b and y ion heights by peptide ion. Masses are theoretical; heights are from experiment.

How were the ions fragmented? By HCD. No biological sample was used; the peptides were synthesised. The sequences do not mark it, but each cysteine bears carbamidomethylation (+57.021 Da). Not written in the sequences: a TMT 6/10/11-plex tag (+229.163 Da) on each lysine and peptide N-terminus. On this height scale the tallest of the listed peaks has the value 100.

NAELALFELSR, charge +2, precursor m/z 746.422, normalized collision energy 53
175.1190 : 61.0 [y1+]
262.1510 : 11.0 [y2+]
344.2131 : 60.0 [b1+]
375.2350 : 15.0 [y3+]
415.2502 : 34.0 [b2+]
504.2776 : 4.0 [y4+]
544.2928 : 100.0 [b3+]
651.3461 : 3.0 [y5+]
657.3769 : 53.0 [b4+]
728.4140 : 45.0 [b5+]
764.4301 : 1.0 [y6+]
841.4981 : 5.0 [b6+]
948.5513 : 1.0 [y8+]

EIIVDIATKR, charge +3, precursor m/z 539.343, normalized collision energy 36
175.1190 : 9.0 [y1+]
317.2159 : 1.0 [y3++]
352.7345 : 2.0 [y4++]
359.2128 : 10.0 [b1+]
409.2765 : 100.0 [y5++]
466.7899 : 2.0 [y6++]
472.2969 : 14.0 [b2+]
516.3242 : 2.0 [y7++]
572.8662 : 5.0 [y8++]
585.3809 : 19.0 [b3+]
629.4082 : 10.0 [y9++]
633.4245 : 3.0 [y3+]
684.4493 : 7.0 [b4+]
704.4617 : 3.0 [y4+]
721.4551 : 10.0 [b9++]
799.4763 : 61.0 [b5+]
817.5457 : 3.0 [y5+]
912.5604 : 3.0 [b6+]
932.5726 : 4.0 [y6+]
983.5975 : 2.0 [b7+]
1031.6411 : 4.0 [y7+]
1144.7251 : 2.0 [y8+]

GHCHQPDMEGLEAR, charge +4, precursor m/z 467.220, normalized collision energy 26
175.1190 : 8.0 [y1+]
212.6289 : 1.0 [b2++]
244.6450 : 5.0 [y4++]
246.1561 : 21.0 [y2+]
273.1557 : 2.0 [y5++]
283.8044 : 1.0 [b5+++]
354.4977 : 54.0 [b7+++]
361.1737 : 7.0 [b4++]
375.1987 : 47.0 [y3+]
398.1778 : 3.0 [b8+++]
424.2506 : 5.0 [b2+]
425.2030 : 52.0 [b5++]
441.1920 : 5.0 [b9+++]
460.1992 : 4.0 [b10+++]
488.2827 : 11.0 [y4+]
531.2429 : 100.0 [b7++]
545.3042 : 69.0 [y5+]
584.2812 : 3.0 [b3+]
596.7631 : 36.0 [b8++]
661.2844 : 10.0 [b9++]
674.3468 : 19.0 [y6+]
689.7951 : 39.0 [b10++]
721.3401 : 7.0 [b4+]
746.3372 : 1.0 [b11++]
805.3873 : 5.0 [y7+]
849.3987 : 11.0 [b5+]

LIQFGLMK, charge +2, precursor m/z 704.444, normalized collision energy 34
343.2543 : 100.0 [b1+]
376.2757 : 44.0 [y1+]
456.3383 : 73.0 [b2+]
507.3162 : 28.0 [y2+]
584.3969 : 51.0 [b3+]
620.4003 : 9.0 [y3+]
677.4218 : 48.0 [y4+]
731.4653 : 25.0 [b4+]
788.4868 : 12.0 [b5+]
824.4902 : 39.0 [y5+]
901.5709 : 12.0 [b6+]
952.5488 : 32.0 [y6+]
1032.6113 : 9.0 [b7+]
1065.6328 : 32.0 [y7+]

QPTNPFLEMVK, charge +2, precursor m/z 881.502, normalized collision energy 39
358.2288 : 100.0 [b1+]
376.2757 : 41.0 [y1+]
455.2816 : 4.0 [b2+]
475.3441 : 16.0 [y2+]
556.3292 : 7.0 [b3+]
606.3846 : 18.0 [y3+]
670.3721 : 21.0 [b4+]
735.4272 : 13.0 [y4+]
767.4249 : 1.0 [b5+]
848.5113 : 7.0 [y5+]
914.4933 : 4.0 [b6+]
995.5797 : 2.0 [y6+]
1027.5774 : 2.0 [b7+]
1092.6324 : 12.0 [y7+]
1156.6200 : 3.0 [b8+]
1206.6754 : 2.0 [y8+]
1287.6605 : 1.0 [b9+]
1404.7759 : 6.0 [y10+]

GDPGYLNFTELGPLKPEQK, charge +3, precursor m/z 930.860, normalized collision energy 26
287.1917 : 3.7 [b1+]
376.2757 : 46.9 [y1+]
402.2186 : 100.0 [b2+]
504.3343 : 21.0 [y2+]
544.3474 : 12.3 [y5++]
556.2928 : 6.2 [b4+]
633.3769 : 2.5 [y3+]
649.4158 : 29.6 [y7++]
677.9266 : 32.1 [y8++]
719.3562 : 28.4 [b5+]
730.4297 : 91.4 [y4+]
734.4686 : 16.1 [y9++]
798.9899 : 6.2 [y10++]
832.4402 : 19.8 [b6+]
849.5137 : 9.9 [y11++]
923.0479 : 6.2 [y12++]
946.4832 : 21.0 [b7+]
980.0694 : 3.7 [y13++]
1031.0747 : 33.3 [b15++]
1036.6115 : 2.5 [y14++]
1087.6876 : 17.3 [y5+]
1093.5516 : 9.9 [b8+]
1144.1223 : 7.4 [b17++]
1195.1802 : 39.5 [y17++]
1200.7716 : 6.2 [y6+]
1208.1516 : 4.9 [b18++]
1297.8243 : 17.3 [y7+]
1323.6418 : 16.1 [b10+]
1354.8458 : 24.7 [y8+]
1436.7260 : 11.1 [b11+]
1467.9299 : 4.9 [y9+]
1493.7474 : 11.1 [b12+]
1596.9725 : 3.7 [y10+]
1698.0201 : 4.9 [y11+]

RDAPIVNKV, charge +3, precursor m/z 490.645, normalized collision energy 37
118.0863 : 4.0 [y1+]
193.6393 : 5.0 [b1++]
251.1528 : 79.0 [b2++]
286.6713 : 21.0 [b3++]
335.1977 : 65.0 [b4++]
386.2713 : 5.0 [b1+]
391.7397 : 57.0 [b5++]
441.2740 : 39.0 [b6++]
449.7998 : 5.0 [y6++]
475.3441 : 35.0 [y2+]
485.3184 : 15.0 [y7++]
498.2954 : 29.0 [b7++]
501.2982 : 13.0 [b2+]
589.3871 : 100.0 [y3+]
669.3881 : 3.0 [b4+]
688.4555 : 56.0 [y4+]
782.4722 : 24.0 [b5+]
801.5396 : 7.0 [y5+]
881.5406 : 9.0 [b6+]
898.5923 : 9.0 [y6+]
969.6295 : 7.0 [y7+]
995.5836 : 4.0 [b7+]

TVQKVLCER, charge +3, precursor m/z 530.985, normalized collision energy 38
175.1190 : 100.0 [y1+]
304.1616 : 10.0 [y2+]
331.2179 : 30.0 [b1+]
430.2863 : 17.0 [b2+]
458.3050 : 79.0 [b4++]
464.1922 : 12.0 [y3+]
507.8392 : 79.0 [b5++]
517.3049 : 12.0 [y6++]
558.3448 : 11.0 [b3+]
564.3813 : 66.0 [b6++]
577.2762 : 14.0 [y4+]
581.3342 : 14.0 [y7++]
630.8684 : 32.0 [y8++]
644.3966 : 26.0 [b7++]
676.3447 : 10.0 [y5+]
708.9179 : 48.0 [b8++]
1033.6025 : 2.0 [y6+]

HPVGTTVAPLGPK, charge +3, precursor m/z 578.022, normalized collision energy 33
237.1679 : 10.5 [y2++]
265.6786 : 3.2 [y3++]
282.1788 : 6.3 [b3++]
310.6895 : 5.3 [b4++]
322.2206 : 2.1 [y4++]
361.2133 : 11.6 [b5++]
367.2291 : 26.3 [b1+]
370.7470 : 50.5 [y5++]
376.2757 : 18.9 [y1+]
406.2656 : 13.7 [y6++]
411.7372 : 53.7 [b6++]
461.2714 : 21.1 [b7++]
473.3285 : 61.0 [y2+]
496.7899 : 30.5 [b8++]
530.3500 : 100.0 [y3+]
545.3163 : 4.2 [b9++]
563.3503 : 11.6 [b3+]
620.3718 : 5.3 [b4+]
643.4340 : 23.2 [y4+]
721.4194 : 5.3 [b5+]
740.4868 : 87.4 [y5+]
811.5239 : 13.7 [y6+]
822.4671 : 11.6 [b6+]
910.5923 : 1.1 [y7+]
921.5355 : 14.7 [b7+]
992.5726 : 31.6 [b8+]

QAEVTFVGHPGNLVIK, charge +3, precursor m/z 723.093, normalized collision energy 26
120.0811 : 4.0 [imm. F]
358.2288 : 6.0 [b1+]
376.2757 : 24.0 [y1+]
429.2659 : 2.0 [b2+]
485.3184 : 75.0 [y7++]
489.3598 : 38.0 [y2+]
553.8478 : 15.0 [y8++]
558.3085 : 5.0 [b3+]
582.3585 : 16.0 [y9++]
588.4282 : 33.0 [y3+]
599.8245 : 100.0 [b9++]
631.8928 : 6.0 [y10++]
648.3509 : 7.0 [b10++]
657.3769 : 6.0 [b4+]
676.8616 : 11.0 [b11++]
701.5123 : 10.0 [y4+]
705.4269 : 2.0 [y11++]
733.8831 : 21.0 [b12++]
755.9508 : 3.0 [y12++]
758.4246 : 9.0 [b5+]
790.4252 : 31.0 [b13++]
805.4850 : 5.0 [y13++]
815.5552 : 7.0 [y5+]
839.9594 : 23.0 [b14++]
870.0063 : 2.0 [y14++]
872.5767 : 13.0 [y6+]
896.5014 : 9.0 [b15++]
905.4930 : 17.0 [b6+]
969.6295 : 99.0 [y7+]
1004.5614 : 19.0 [b7+]
1061.5829 : 44.0 [b8+]
1106.6884 : 1.0 [y8+]
1163.7098 : 5.0 [y9+]
1198.6418 : 25.0 [b9+]

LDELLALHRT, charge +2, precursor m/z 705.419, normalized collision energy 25
276.1666 : 6.0 [y2+]
343.2543 : 23.0 [b1+]
413.2256 : 11.0 [y3+]
458.2812 : 52.0 [b2+]
526.3096 : 7.0 [y4+]
587.3238 : 16.0 [b3+]
597.3467 : 12.0 [y5+]
645.8902 : 100.0 [b9++]
700.4079 : 12.0 [b4+]
813.4919 : 13.0 [b5+]
823.5148 : 12.0 [y7+]
884.5291 : 7.0 [b6+]
952.5574 : 40.0 [y8+]
997.6131 : 11.0 [b7+]
1067.5844 : 13.0 [y9+]

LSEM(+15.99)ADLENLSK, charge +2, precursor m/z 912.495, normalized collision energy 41
343.2543 : 100.0 [b1+]
376.2757 : 79.0 [y1+]
430.2863 : 66.0 [b2+]
463.3078 : 84.0 [y2+]
559.3289 : 74.0 [b3+]
576.3918 : 31.0 [y3+]
690.4348 : 35.0 [y4+]
706.3643 : 4.0 [b4+]
819.4774 : 16.0 [y5+]
892.4283 : 8.0 [b6+]
932.5614 : 26.0 [y6+]
1005.5124 : 2.0 [b7+]
1047.5884 : 8.0 [y7+]
1118.6255 : 10.0 [y8+]
1134.5551 : 1.0 [b8+]
1248.5979 : 1.0 [b9+]

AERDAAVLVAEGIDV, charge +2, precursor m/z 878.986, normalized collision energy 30
233.1132 : 12.0 [y2+]
346.1973 : 1.0 [y3+]
403.2187 : 2.0 [y4+]
471.7639 : 6.0 [b7++]
528.3060 : 22.0 [b8++]
532.2613 : 3.0 [y5+]
577.8402 : 36.0 [b9++]
586.3510 : 1.0 [b3+]
603.2985 : 4.0 [y6+]
613.3588 : 32.0 [b10++]
677.8801 : 53.0 [b11++]
701.3780 : 7.0 [b4+]
702.3668 : 3.0 [y7+]
706.3907 : 100.0 [b12++]
762.9328 : 37.0 [b13++]
772.4151 : 1.0 [b5+]
815.4509 : 1.0 [y8+]
820.4463 : 74.0 [b14++]
843.4522 : 3.0 [b6+]
914.5193 : 2.0 [y9+]
942.5206 : 8.0 [b7+]
1055.6046 : 10.0 [b8+]
1056.5935 : 3.0 [y11+]
1154.6731 : 14.0 [b9+]
1225.7102 : 8.0 [b10+]
1354.7528 : 6.0 [b11+]
1411.7743 : 9.0 [b12+]

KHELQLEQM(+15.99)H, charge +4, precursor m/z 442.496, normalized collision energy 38
156.0768 : 40.0 [y1+]
242.1672 : 5.0 [b2+++]
285.1814 : 10.0 [b3+++]
294.2177 : 11.0 [b1++]
303.1122 : 6.0 [y2+]
322.8761 : 4.0 [b4+++]
362.7471 : 57.0 [b2++]
365.5623 : 3.0 [b5+++]
427.2684 : 100.0 [b3++]
431.1707 : 2.0 [y3+]
483.8105 : 30.0 [b4++]
547.8398 : 19.0 [b5++]
560.2133 : 3.0 [y4+]
587.4281 : 3.0 [b1+]
604.3818 : 2.0 [b6++]
668.9031 : 2.0 [b7++]
673.2974 : 3.0 [y5+]